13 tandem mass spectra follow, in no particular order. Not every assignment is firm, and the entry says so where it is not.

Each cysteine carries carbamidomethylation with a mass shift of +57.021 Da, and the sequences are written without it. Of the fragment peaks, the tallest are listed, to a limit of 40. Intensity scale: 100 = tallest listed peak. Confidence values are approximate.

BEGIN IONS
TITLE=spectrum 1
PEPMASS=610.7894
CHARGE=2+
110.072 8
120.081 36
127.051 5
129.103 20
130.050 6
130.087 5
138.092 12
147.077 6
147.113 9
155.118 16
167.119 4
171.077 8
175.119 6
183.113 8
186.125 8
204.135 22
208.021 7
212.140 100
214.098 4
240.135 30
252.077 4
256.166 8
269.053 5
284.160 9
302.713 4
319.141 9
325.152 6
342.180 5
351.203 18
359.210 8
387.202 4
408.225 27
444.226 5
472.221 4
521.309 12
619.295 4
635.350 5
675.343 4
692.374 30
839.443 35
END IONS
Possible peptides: {"TS[+79.9663]IFGNLGFGK": "80%", "T[+79.9663]SIFGNLGFGK": "20%"}
Source protein: PH domain-containing protein (NCU00935, Q7SFB2)
Residues: 293-303
Fragment assignments for the leading candidate: 147.11 y1 | 204.14 y2 | 351.20 y3 | 408.23 y4 | 521.31 y5 | 635.35 y6 | 692.37 y7 | 839.44 y8 | 269.05 b2 | 129.10 y1-H2O | 130.09 y1-NH3 | 186.13 y2-H2O | 675.34 y7-NH3 | 171.08 b2-H3PO4 | 284.16 b3-H3PO4 | 319.14 int(FGN) | 342.18 int(GNLG) | 120.08 imm F

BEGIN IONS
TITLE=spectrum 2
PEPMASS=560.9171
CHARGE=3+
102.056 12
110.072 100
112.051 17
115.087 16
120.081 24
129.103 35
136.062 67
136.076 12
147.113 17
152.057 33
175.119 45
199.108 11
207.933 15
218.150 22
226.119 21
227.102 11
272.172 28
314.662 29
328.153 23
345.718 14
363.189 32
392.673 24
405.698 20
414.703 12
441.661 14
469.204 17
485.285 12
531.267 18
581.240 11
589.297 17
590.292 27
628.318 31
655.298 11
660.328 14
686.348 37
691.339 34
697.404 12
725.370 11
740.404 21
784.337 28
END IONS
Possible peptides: {"YRHS[+79.9663]EEIPQQDAK": "99%"}
Chemical formula: C68H106N21O27P
Calculated mass: 1679.7305 Da
Mass error: -0.6 ppm
Source protein: MHYT domain-containing protein (NCU05013, Q7RX11)
Residues: 598-610
Fragment assignments: 147.11 y1 | 218.15 y2 | 589.30 y5 | 686.35 y6 | 441.66 b6++ | 129.10 y1-H2O | 655.30 b5-H3PO4 | 328.15 b5-H3PO4++ | 784.34 b6-H3PO4 | 392.67 b6-H3PO4++ | 469.20 int(PQQD) | 102.06 imm E | 110.07 imm H | 136.08 imm Y

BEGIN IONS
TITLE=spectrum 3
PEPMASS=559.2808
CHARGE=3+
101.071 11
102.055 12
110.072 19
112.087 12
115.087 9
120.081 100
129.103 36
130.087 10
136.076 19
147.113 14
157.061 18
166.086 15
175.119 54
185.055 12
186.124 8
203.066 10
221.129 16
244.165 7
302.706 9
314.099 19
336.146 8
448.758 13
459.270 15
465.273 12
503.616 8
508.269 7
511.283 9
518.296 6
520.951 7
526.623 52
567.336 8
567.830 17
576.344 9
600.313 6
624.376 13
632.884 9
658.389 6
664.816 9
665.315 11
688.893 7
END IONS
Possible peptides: {"S[+79.9663]DEIVRPQSGPVRR": "90%"}
Chemical formula: C66H115N24O25P
Calculated mass: 1674.8203 Da
Mass error: +0.2 ppm
Source protein: C6 transcription factor (NCU00155, Q7RXQ3)
Residues: 800-813
Fragment assignments: 175.12 y1 | 448.76 y8++ | 576.34 y10++ | 632.88 y11++ | 465.27 y12+++ | 503.62 y13+++ | 567.34 y5-NH3 | 518.30 y9-NH3++ | 567.83 y10-NH3++ | 624.38 y11-NH3++ | 688.89 y12-NH3++ | 185.06 b2-H3PO4 | 314.10 b3-H3PO4 | 526.62 precursor-H3PO4+++ | 101.07 imm Q | 102.06 imm E | 112.09 imm R-NH3

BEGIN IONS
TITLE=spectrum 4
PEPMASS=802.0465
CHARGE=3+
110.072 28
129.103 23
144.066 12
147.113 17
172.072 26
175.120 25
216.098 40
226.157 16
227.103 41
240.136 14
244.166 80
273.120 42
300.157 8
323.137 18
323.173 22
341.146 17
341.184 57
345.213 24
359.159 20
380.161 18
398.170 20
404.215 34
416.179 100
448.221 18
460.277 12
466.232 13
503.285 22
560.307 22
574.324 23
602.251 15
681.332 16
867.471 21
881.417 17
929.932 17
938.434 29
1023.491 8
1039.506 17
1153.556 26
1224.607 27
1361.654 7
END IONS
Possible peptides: {"[+42.0106]-TTNGINGTNGAHANGDGHINTTPK": "99%"}
Chemical formula: C97H154N34O38
Calculated mass: 2403.1163 Da
Mass error: +0.6 ppm
Source protein: inositol-3-phosphate synthase (inl, Q1K6Y9)
Residues: 2-25
Fragment assignments: 147.11 y1 | 244.17 y2 | 345.21 y3 | 560.31 y5 | 867.47 y8 | 1039.51 y10 | 1153.56 y11 | 1224.61 y12 | 1361.65 y13 | 681.33 y13++ | 881.42 y18++ | 938.43 y19++ | 1023.49 y21++ | 144.07 b1 | 359.16 b3 | 416.18 b4 | 129.10 y1-H2O | 226.16 y2-H2O | 929.93 y19-NH3++ | 227.10 b2-H2O | 341.15 b3-H2O | 398.17 b4-H2O | 172.07 int(NG) | 216.10 int(TN) | 273.12 int(TNG) | 300.16 int(TTP) | 110.07 imm H

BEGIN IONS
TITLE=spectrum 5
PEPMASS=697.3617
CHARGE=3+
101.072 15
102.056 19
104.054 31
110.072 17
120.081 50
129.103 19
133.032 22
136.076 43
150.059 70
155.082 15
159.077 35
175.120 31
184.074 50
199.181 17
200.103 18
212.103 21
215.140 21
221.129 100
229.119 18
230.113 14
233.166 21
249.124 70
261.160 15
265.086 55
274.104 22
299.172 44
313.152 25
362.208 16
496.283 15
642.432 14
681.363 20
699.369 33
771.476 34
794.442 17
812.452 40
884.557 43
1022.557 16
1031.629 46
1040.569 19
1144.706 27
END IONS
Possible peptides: {"QAVITGELVEIITGATASADM": "90%"}
Chemical formula: C89H152N22O33S
Calculated mass: 2089.0613 Da
Mass error: +0.9 ppm
Source protein: ATP synthase subunit gamma (NCU09119, Q7S2M9)
Residues: 279-299
Fragment assignments: 150.06 y1 | 265.09 y2 | 200.10 b2 | 299.17 b3 | 699.37 b7 | 812.45 b8 | 1040.57 b10 | 496.28 b5-NH3 | 681.36 b7-H2O | 794.44 b8-H2O | 1022.56 b10-H2O | 101.07 a1 | 212.10 int(TGA-H2O) | 230.11 int(TGA) | 274.10 int(SAD) | 102.06 imm E | 104.05 imm M

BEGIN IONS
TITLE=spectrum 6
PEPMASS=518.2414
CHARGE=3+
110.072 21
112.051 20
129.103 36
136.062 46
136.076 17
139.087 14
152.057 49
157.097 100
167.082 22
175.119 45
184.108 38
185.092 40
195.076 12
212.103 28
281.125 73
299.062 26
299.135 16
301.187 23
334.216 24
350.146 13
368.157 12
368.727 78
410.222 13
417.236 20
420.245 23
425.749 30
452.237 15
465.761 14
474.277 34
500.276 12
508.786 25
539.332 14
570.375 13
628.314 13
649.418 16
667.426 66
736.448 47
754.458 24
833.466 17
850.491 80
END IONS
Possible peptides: {"S[+79.9663]PRSPNS[+79.9663]PLRGPK": "80%", "SPRS[+79.9663]PNS[+79.9663]PLRGPK": "20%"}
Source protein: Uncharacterized protein (NCU07192, Q1K5V2)
Residues: 34-46
Fragment assignments for the leading candidate: 301.19 y3 | 570.38 y5 | 667.43 y6 | 334.22 y6++ | 129.10 y1-H2O | 736.45 y7-H3PO4 | 368.73 y7-H3PO4++ | 850.49 y8-H3PO4 | 425.75 y8-H3PO4++ | 474.28 y9-H3PO4++ | 167.08 b2-H3PO4 | 410.22 b4-H3PO4 | 281.13 int(SPN-H2O) | 299.14 int(SPN)

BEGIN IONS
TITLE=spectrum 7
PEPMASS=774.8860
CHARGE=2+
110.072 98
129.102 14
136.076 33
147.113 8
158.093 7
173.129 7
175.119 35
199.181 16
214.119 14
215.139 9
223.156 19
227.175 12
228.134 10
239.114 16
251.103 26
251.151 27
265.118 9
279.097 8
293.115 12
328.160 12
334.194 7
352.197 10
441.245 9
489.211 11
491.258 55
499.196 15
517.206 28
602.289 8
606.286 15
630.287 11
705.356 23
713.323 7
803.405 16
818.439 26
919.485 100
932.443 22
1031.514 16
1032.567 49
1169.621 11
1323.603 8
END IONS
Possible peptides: {"DYTHLTIVDSQTR": "99%"}
Chemical formula: C66H105N19O24
Calculated mass: 1547.7580 Da
Mass error: -0.3 ppm
Source protein: Cystathionine beta-synthase (NCU07466, Q7SD40)
Residues: 65-77
Fragment assignments: 175.12 y1 | 491.26 y4 | 606.29 y5 | 705.36 y6 | 818.44 y7 | 919.49 y8 | 1032.57 y9 | 1169.62 y10 | 279.10 b2 | 517.21 b4 | 630.29 b5 | 158.09 y1-NH3 | 499.20 b4-H2O | 713.32 b6-H2O | 251.10 a2 | 489.21 a4 | 215.14 int(LT) | 223.16 int(HL-CO) | 239.11 int(TH) | 251.15 int(HL) | 265.12 int(YT) | 352.20 int(THL) | 110.07 imm H | 136.08 imm Y

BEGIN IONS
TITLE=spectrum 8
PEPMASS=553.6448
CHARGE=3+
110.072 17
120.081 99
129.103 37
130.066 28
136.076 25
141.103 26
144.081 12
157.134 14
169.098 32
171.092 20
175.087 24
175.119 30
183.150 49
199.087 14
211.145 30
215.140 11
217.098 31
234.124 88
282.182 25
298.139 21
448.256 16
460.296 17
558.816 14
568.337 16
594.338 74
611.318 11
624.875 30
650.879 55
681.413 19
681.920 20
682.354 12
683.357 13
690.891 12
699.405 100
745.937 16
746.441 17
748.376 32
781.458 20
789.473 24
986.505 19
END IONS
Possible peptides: {"NFPLAIVRPSFQNR": "90%"}
Chemical formula: C76H119N23O19
Calculated mass: 1657.9053 Da
Mass error: +4.4 ppm
Source protein: DNA-directed RNA polymerase I subunit RPA2 (acr-2, O74633)
Residues: 206-219
Fragment assignments: 175.12 y1 | 748.38 y6 | 558.82 y9++ | 594.34 y10++ | 650.88 y11++ | 699.41 y12++ | 690.89 y12-NH3++ | 234.12 a2 | 183.15 int(PL-CO) | 211.15 int(PL) | 282.18 int(PLA) | 120.08 imm F

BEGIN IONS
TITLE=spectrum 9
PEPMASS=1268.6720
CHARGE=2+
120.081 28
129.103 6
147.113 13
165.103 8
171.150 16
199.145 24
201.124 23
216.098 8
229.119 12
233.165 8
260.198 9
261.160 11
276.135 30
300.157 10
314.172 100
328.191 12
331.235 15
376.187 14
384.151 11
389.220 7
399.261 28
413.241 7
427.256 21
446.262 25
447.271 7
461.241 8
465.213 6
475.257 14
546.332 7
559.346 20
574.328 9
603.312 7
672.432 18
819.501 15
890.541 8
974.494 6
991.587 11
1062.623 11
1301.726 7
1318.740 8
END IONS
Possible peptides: {"VVDIFQSQGMIQQATAFLLDALK": "99%"}
Chemical formula: C115H186N28O34S
Calculated mass: 2535.3407 Da
Mass error: -4.4 ppm
Source protein: Clathrin heavy chain (NCU02510, Q7SHV2)
Residues: 553-575
Fragment assignments: 147.11 y1 | 260.20 y2 | 331.24 y3 | 446.26 y4 | 559.35 y5 | 672.43 y6 | 819.50 y7 | 890.54 y8 | 991.59 y9 | 1062.62 y10 | 1318.74 y12 | 199.15 b2 | 314.17 b3 | 427.26 b4 | 574.33 b5 | 974.49 b9 | 129.10 y1-H2O | 1301.73 y12-NH3 | 171.15 a2 | 399.26 a4 | 546.33 a5 | 201.12 int(DI-CO) | 216.10 int(QS) | 229.12 int(DI) | 233.17 int(IF-CO) | 261.16 int(IF) | 276.14 int(FQ) | 300.16 int(LDA) | 376.19 int(DIF) | 389.22 int(IFQ) | 413.24 int(LLDA) | 475.26 int(VDIF) | 120.08 imm F

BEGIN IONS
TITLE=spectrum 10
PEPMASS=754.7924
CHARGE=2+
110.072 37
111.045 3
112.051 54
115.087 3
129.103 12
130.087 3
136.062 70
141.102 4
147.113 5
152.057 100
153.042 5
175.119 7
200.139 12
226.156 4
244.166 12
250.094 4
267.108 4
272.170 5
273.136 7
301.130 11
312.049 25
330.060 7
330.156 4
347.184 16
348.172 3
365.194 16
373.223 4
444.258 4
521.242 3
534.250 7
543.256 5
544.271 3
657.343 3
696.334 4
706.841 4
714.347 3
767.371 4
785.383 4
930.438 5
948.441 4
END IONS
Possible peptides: {"NIHY[+79.9663]ATSSSGS[+79.9663]PK": "40%", "NIHY[+79.9663]ATSS[+79.9663]SGSPK": "10%", "NIHY[+79.9663]ATSSS[+79.9663]GSPK": "10%", "NIHY[+79.9663]ATS[+79.9663]SSGSPK": "5%"}
Fragment assignments for the leading candidate: 147.11 y1 | 244.17 y2 | 365.19 b3 | 129.10 y1-H2O | 130.09 y1-NH3 | 226.16 y2-H2O | 544.27 y6-H3PO4 | 347.18 b3-H2O | 348.17 b3-NH3 | 200.14 a2 | 110.07 imm H

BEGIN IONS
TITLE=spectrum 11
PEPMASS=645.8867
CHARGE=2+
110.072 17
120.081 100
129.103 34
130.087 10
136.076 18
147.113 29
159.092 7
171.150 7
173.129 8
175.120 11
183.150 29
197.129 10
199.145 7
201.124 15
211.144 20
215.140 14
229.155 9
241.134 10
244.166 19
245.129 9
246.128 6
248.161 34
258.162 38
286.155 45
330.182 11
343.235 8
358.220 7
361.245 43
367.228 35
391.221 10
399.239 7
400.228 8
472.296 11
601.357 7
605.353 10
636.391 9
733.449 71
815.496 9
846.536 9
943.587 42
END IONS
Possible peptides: {"LSFPLPHRVPK": "99%"}
Chemical formula: C62H99N17O13
Calculated mass: 1289.7608 Da
Mass error: -1.5 ppm
Source protein: 60S ribosomal protein L20 (NCU08389, V5IQT8)
Residues: 148-158
Fragment assignments: 147.11 y1 | 244.17 y2 | 343.24 y3 | 636.39 y5 | 733.45 y6 | 367.23 y6++ | 846.54 y7 | 943.59 y8 | 472.30 y8++ | 201.12 b2 | 129.10 y1-H2O | 130.09 y1-NH3 | 330.18 b3-H2O | 173.13 a2 | 183.15 int(PL-CO) | 197.13 int(VP) | 211.14 int(PL) | 245.13 int(FP) | 391.22 int(PHR) | 601.36 int(PLPHR) | 110.07 imm H | 120.08 imm F

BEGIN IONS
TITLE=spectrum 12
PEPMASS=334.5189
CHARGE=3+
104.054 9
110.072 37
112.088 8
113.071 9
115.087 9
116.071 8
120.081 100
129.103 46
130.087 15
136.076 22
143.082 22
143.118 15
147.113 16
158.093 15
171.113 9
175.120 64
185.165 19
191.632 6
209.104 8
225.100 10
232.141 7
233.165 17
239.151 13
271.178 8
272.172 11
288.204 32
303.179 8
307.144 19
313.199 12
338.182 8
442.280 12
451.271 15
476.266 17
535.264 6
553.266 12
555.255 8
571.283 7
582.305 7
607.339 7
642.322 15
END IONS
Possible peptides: {"VRGPDGMLR selected as M+1": "85%"}
Chemical formula: C41H73N15O12S
Calculated mass: 999.5284 Da
Fragment assignments: 175.12 y1 | 288.20 y2 | 476.27 y4 | 313.20 b3 | 582.31 b6 | 158.09 y1-NH3 | 271.18 y2-NH3 | 239.15 b2-NH3 | 120.08 b2-NH3++ | 104.05 imm M | 112.09 imm R-NH3

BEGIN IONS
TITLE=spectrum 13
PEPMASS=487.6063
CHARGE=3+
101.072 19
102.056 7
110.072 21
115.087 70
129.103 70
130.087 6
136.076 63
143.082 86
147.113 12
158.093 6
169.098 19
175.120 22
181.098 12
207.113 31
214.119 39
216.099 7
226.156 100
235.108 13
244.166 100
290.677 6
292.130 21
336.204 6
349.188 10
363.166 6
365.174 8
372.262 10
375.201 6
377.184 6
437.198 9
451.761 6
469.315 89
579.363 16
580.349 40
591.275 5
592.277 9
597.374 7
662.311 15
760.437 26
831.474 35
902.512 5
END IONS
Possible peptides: no peptide assigned

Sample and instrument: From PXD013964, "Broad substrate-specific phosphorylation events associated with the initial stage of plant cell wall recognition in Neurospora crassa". Species sampled: Neurospora crassa. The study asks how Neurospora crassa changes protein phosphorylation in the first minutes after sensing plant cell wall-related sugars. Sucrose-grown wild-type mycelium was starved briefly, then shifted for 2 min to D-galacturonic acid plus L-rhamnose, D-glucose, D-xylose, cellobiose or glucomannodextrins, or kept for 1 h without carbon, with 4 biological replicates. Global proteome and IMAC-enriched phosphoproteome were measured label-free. For digestion, trypsin was used. Acquired on Q Exactive.